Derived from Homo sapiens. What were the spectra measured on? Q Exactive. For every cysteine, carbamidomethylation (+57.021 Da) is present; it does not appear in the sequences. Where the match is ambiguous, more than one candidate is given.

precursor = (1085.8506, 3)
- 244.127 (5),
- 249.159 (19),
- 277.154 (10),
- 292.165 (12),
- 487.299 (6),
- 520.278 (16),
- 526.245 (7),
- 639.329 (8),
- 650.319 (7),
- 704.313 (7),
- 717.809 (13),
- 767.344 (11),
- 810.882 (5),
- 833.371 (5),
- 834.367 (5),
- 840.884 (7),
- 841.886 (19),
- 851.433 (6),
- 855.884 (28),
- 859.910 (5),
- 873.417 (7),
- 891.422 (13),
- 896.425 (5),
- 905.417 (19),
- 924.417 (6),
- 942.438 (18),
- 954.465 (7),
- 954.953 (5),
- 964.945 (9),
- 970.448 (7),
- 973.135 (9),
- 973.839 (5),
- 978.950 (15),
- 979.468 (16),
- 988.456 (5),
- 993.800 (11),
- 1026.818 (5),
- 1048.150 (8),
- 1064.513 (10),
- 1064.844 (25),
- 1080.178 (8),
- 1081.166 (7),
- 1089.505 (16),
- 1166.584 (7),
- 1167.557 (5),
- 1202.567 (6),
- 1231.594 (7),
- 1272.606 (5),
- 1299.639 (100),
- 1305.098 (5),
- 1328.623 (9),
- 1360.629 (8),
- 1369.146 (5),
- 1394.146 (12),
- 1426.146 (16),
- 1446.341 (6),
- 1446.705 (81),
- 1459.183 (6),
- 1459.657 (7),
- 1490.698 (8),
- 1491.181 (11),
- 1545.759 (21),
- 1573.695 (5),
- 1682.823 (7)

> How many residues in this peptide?
26 residues long.

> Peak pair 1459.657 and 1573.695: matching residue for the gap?
A gap of 114.038 fits asparagine (N), residue mass 114.043.

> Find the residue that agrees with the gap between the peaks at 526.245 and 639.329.
Peak-to-peak difference 113.084; matches leucine or isoleucine (L/I), residue mass 113.084.

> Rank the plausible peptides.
{"IYKDQM[+15.9949]EYMLQNHVFPLFSSELGYMR": "good", "IYKDQMEYM[+15.9949]LQNHVFPLFSSELGYMR": "speculative"}
Too few site-determining ions to place the modification firmly.

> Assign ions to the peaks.
y4 at 526.245; y5 at 639.329; y8 at 942.438; y9 at 1089.505; y10 at 1202.567; y11 at 1299.639; y11^2 at 650.319; y12 at 1446.705; y13 at 1545.759; y14 at 1682.823; y19^2 at 1166.584; y23^2 at 1426.146; y24^3 at 993.800; y25^3 at 1048.150; b2 at 277.154; b4 at 520.278; b7 at 924.417; b11 at 1459.657; b12 at 1573.695; b13^2 at 855.884; b14^2 at 905.417; b15^2 at 978.950; b23^2 at 1394.146; y16-NH3^2 at 954.465; b14-H2O^2 at 896.425; b15-NH3^2 at 970.448; a2 at 249.159; precursor-CH4SO^3 at 1064.513; precursor-NH3^3 at 1080.178; KD internal at 244.127; YK internal at 292.165; y16-NH3^2 iso1 at 954.953; b15^2 iso1 at 979.468; precursor-CH4SO^3 iso1 at 1064.844